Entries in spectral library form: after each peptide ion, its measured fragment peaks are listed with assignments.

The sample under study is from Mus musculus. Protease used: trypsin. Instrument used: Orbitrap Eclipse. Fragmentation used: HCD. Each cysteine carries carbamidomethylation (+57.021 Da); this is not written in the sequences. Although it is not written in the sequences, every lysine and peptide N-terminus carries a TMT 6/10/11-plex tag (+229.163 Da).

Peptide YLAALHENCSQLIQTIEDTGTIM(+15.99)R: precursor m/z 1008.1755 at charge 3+
110.071 : 4221 <immonium H>
120.081 : 2261
136.076 : 1178 <immonium Y>
173.149 : 657
175.119 : 1942 <y1>
181.572 : 2118
181.579 : 688
183.149 : 2159
188.159 : 685
211.144 : 1696
227.102 : 1532
230.170 : 10000 <whole tag>
240.098 : 804
242.149 : 630
248.181 : 978
258.108 : 652
315.259 : 684
340.187 : 742
343.254 : 1251
376.276 : 5938
393.233 : 933 <b1>
413.166 : 789
449.771 : 1901 <b6++>
489.360 : 1779
503.285 : 1407
505.318 : 1326
514.292 : 2300 <b7++>
571.313 : 1757 <b8++>
577.355 : 2642 <b3>
618.402 : 714
630.357 : 3335 <y6-CH4SO>
638.353 : 688
640.335 : 933
648.392 : 5664 <b4>
651.329 : 1142 <b9++>
666.348 : 2556
685.840 : 905 <b10-H2O++>
694.353 : 754 <y6>
694.846 : 840 <b10++>
703.357 : 671
737.422 : 714
745.383 : 864 <y13-NH3++>
749.869 : 728 <b11-H2O++>
750.369 : 953 <b11-H2O++ isotope>
758.874 : 997 <b11++>
761.475 : 5991 <b5>
765.416 : 3154
792.466 : 2234
836.453 : 3733
874.426 : 1106 <y8-CH4SO>
879.497 : 4851
898.534 : 1049 <b6>
949.536 : 1763
987.508 : 851 <y9-CH4SO>
1064.563 : 5146
1088.557 : 1714 <y10-CH4SO>
1125.570 : 804
1130.721 : 847
1199.592 : 875
1211.631 : 864
1216.614 : 1361 <y11-CH4SO>
1329.699 : 950 <y12-CH4SO>
1340.675 : 1196
1341.700 : 1136
Chance of being right: 99%

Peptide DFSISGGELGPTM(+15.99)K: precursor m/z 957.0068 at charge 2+
110.071 : 955
120.081 : 732 <immonium F>
136.076 : 743
155.081 : 410
158.092 : 258
169.133 : 341
173.149 : 671
175.119 : 892
175.156 : 255
176.159 : 506
181.576 : 426
186.153 : 903
187.071 : 245
188.159 : 1141
199.108 : 274
230.170 : 10000 <whole tag>
238.118 : 293 <internal GPT-H2O>
247.196 : 287
248.180 : 526
256.129 : 282 <internal GPT>
260.204 : 286
273.212 : 2874
301.243 : 636
317.202 : 495 <a1>
329.238 : 245
331.124 : 305 <internal SGGE>
345.197 : 5894 <b1>
349.243 : 540
376.275 : 1895 <y1>
377.238 : 789
389.307 : 663
400.275 : 269
433.297 : 1929
458.281 : 299
459.312 : 1368 <y2-CH4SO>
464.270 : 2291 <a2>
492.265 : 2281 <b2>
540.301 : 490
549.286 : 303
551.302 : 2028 <a3>
561.286 : 1017 <b3-H2O>
579.297 : 4211 <b3>
628.386 : 265
657.412 : 1107 <y4-CH4SO>
664.386 : 1160 <a4>
669.343 : 598
674.370 : 417 <b4-H2O>
692.381 : 1032 <b4>
714.433 : 1354 <y5-CH4SO>
751.416 : 288 <a5>
761.402 : 266 <b5-H2O>
779.412 : 817 <b5>
797.401 : 464
827.517 : 391 <y6-CH4SO>
836.433 : 432 <b6>
893.455 : 969 <b7>
994.502 : 863 <a8>
995.505 : 886 <a8 isotope>
1022.497 : 1128 <b8>
1023.500 : 1349 <b8 isotope>
1108.589 : 331
1136.583 : 339
1158.636 : 246
1193.604 : 374
Chance of being right: 99%

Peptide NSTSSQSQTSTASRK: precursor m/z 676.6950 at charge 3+
110.071 : 686
158.136 : 459
171.076 : 583
173.149 : 915
175.119 : 1110
176.159 : 769
181.570 : 657
181.577 : 758
186.153 : 575
188.159 : 995
198.087 : 502 <internal SQ-H2O>
216.098 : 1005 <internal SQ>
230.170 : 10000 <whole tag>
247.196 : 889
248.181 : 3457
273.212 : 748
301.161 : 541
316.218 : 607 <a1>
331.254 : 740
344.213 : 1768 <b1>
376.275 : 3750 <y1>
403.250 : 536 <a2>
431.244 : 880 <b2>
504.298 : 671 <a3>
515.349 : 481 <y2-NH3>
532.292 : 1401 <b3>
597.835 : 561 <y9++>
601.313 : 652 <b4-H2O>
602.382 : 1407 <y3-NH3>
619.324 : 1954 <b4>
644.373 : 618
644.875 : 1183
659.374 : 724
662.019 : 781
670.690 : 745 <precursor-H2O+++>
671.023 : 1143 <precursor-NH3+++>
673.419 : 1241 <y4-NH3>
688.345 : 736 <b5-H2O>
706.357 : 1530 <b5>
723.380 : 501
748.895 : 552 <y12++>
774.466 : 1019 <y5-NH3>
799.419 : 622 <y13++>
834.415 : 1479 <b6>
835.910 : 1472
842.934 : 759 <y14++>
861.497 : 1072 <y6-NH3>
878.524 : 938 <y6>
890.964 : 491
899.955 : 670
921.447 : 891 <b7>
926.971 : 562
927.465 : 1006
935.476 : 1552
935.977 : 3074
962.544 : 986 <y7-NH3>
979.573 : 1007 <y7>
1090.600 : 611 <y8-NH3>
1177.636 : 541 <y9-NH3>
1194.661 : 1266 <y9>
1409.745 : 613 <y11>
1713.813 : 611
1717.836 : 594
1719.829 : 627
Chance of being right: 99%

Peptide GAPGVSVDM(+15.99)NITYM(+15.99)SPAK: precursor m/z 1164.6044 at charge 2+
155.081 : 513
159.092 : 657
173.149 : 876
175.156 : 396
176.159 : 729
181.573 : 575
186.153 : 712
188.159 : 856
230.170 : 10000 <whole tag>
248.180 : 353
254.150 : 461 <internal PGV>
259.104 : 359
259.197 : 687 <a1>
287.191 : 2842 <b1>
303.223 : 1656
323.171 : 649
330.234 : 2864 <a2>
331.218 : 3274
333.192 : 347
341.182 : 353 <internal PGVS>
342.145 : 540
358.229 : 2510 <b2>
359.171 : 399
374.224 : 362
376.276 : 2932 <y1>
390.255 : 1226
400.239 : 1193
418.250 : 5293
444.302 : 1086
484.308 : 354 <a4>
501.323 : 352
503.339 : 2202
512.302 : 1328 <b4>
513.323 : 516
531.334 : 2166
542.350 : 456
544.365 : 2527 <y3>
555.276 : 411 <internal PGVSVD>
557.386 : 558
583.376 : 1433 <a5>
590.370 : 573
600.356 : 394
611.371 : 1058 <b5>
618.366 : 1926
631.397 : 1070 <y4>
657.376 : 351
675.387 : 1335
698.403 : 950 <b6>
714.434 : 670 <y5-CH4SO>
744.408 : 770
761.435 : 1155
769.476 : 387 <a7>
789.430 : 2524
790.414 : 411
797.471 : 357 <b7>
877.497 : 436 <y6-CH4SO>
912.497 : 1267 <b8>
947.513 : 977
975.509 : 554
978.544 : 411 <y7-CH4SO>
993.519 : 544
1109.578 : 657 <b10-CH4SO>
1121.613 : 1219
1147.594 : 807
Chance of being right: 99%

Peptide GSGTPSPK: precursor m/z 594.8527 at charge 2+
110.071 : 765
157.097 : 305 <internal PS-CO>
173.149 : 615
175.119 : 399
175.156 : 227
176.159 : 584
181.571 : 291
181.578 : 264
185.092 : 350 <internal PS>
186.153 : 1005
188.159 : 1256
218.150 : 225
229.167 : 208
230.170 : 10000 <whole tag>
244.165 : 203
248.180 : 417
259.197 : 826 <a1>
287.191 : 1570 <b1>
298.176 : 278
301.186 : 356
313.243 : 225
315.202 : 748
316.200 : 606
318.212 : 792
319.210 : 852
330.234 : 417
346.228 : 1226 <a2>
358.228 : 522
374.223 : 1289 <b2>
376.275 : 2286 <y1>
401.271 : 229
403.250 : 598 <a3>
429.265 : 468
431.245 : 2223 <b3>
458.281 : 206
460.271 : 568
473.328 : 7495 <y2>
486.287 : 205
488.266 : 1186
488.303 : 336
499.287 : 202
502.296 : 278
504.297 : 3723 <a4>
514.281 : 814 <b4-H2O>
516.297 : 353
532.292 : 3713 <b4>
560.360 : 764 <y3>
570.344 : 378
572.839 : 390
611.334 : 264 <b5-H2O>
657.412 : 2930 <y4>
673.427 : 208
688.381 : 1224 <a6>
698.366 : 434 <b6-H2O>
716.376 : 1298 <b6>
831.441 : 213
902.509 : 221 <y7>
959.535 : 482
1013.561 : 237
1015.574 : 248
1016.565 : 276
1030.573 : 759
1031.572 : 1126
1033.582 : 995
Chance of being right: 99%